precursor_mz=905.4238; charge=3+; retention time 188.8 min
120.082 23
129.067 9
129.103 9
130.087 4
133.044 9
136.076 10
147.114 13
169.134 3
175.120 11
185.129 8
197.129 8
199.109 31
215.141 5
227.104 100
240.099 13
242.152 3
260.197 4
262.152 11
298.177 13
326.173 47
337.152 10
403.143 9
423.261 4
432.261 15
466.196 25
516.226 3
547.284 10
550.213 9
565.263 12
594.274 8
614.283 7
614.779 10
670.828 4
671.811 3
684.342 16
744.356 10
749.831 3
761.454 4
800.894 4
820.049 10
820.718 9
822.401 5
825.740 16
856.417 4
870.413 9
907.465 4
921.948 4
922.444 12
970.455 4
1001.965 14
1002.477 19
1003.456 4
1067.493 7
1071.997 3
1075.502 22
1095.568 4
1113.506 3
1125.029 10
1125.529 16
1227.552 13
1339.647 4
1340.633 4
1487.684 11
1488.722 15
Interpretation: [Gln->pyro-Glu]-QQPEVFC[Carbamidomethyl]NQIFINNEWHDAVSR
ID confidence: 99%
Other candidates: none found
Mods: cyclisation to pyroglutamate on the N-terminus and carbamidomethylation on C7 | Calculated monoisotopic mass: 2713.2343 Da | Precursor mass error: +5.6 ppm | Cleavages seen: 17 of 21 | Protein match: Aldehyde dehydrogenase, mitochondrial (ALDH2, P05091) | Species: Homo sapiens | Order not fixed by the main ion series: Q1-Q2, N8-Q9, N14-E15, A19-V20
Peak labels:
326.173	PEV internal
466.196	b4+
120.082	imm F
1075.502	y17++
1125.529	y18++ isotope
684.342	y6+
432.261	y4+
1001.965	y16++
240.099	b2+
1227.552	b10+
565.263	b5+
1487.684	b12+
262.152	y2+
175.120	y1+
547.284	y5+
1125.029	y18++
614.779	y10++ isotope
744.356	y12++
337.152	b3+
403.143	C[Carbamidomethyl]NQ internal
870.413	y7+
133.044	imm C(cam)
550.213	FC[Carbamidomethyl]NQ internal
614.283	y10++
1340.633	y11+
800.894	y13++
856.417	y14-NH3++
670.828	y11++
921.948	y15++
516.226	C[Carbamidomethyl]NQI internal
1113.506	y9+

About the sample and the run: The sample comes from Homo sapiens. Experimental condition: method: Q Exactive, LC-MS/MS. The technique used to fragment the peptides was HCD.